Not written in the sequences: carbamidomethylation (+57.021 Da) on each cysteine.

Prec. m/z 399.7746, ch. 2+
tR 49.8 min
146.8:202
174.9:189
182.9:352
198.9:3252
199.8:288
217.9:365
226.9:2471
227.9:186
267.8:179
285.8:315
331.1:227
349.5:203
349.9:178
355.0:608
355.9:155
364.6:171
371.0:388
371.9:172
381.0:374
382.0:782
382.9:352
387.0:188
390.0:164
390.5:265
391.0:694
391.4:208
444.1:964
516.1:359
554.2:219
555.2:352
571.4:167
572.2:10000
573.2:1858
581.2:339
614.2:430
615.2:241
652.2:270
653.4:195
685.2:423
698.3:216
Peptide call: LIQLLAK (0.50) / ILQILAK (0.50)
Observed mass: 797.535 Da
Assignments for the first candidate: 146.8 -> y1; 198.9 -> a2; 217.9 -> y2; 226.9 -> b2; 331.1 -> y3; 355.0 -> b3; 355.9 -> b3 13C; 444.1 -> y4; 554.2 -> y5-H2O; 555.2 -> y5-NH3; 572.2 -> y5; 573.2 -> y5 13C; 581.2 -> b5; 652.2 -> b6; 685.2 -> y6

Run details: The sample material stems from Rhizobium cf. leguminosarum. Enzymatic digestion was performed using trypsin. The instrument was LTQ Orbitrap Elite, and the fragmentation method was CID. Fragment m/z values are accurate only to about 0.5.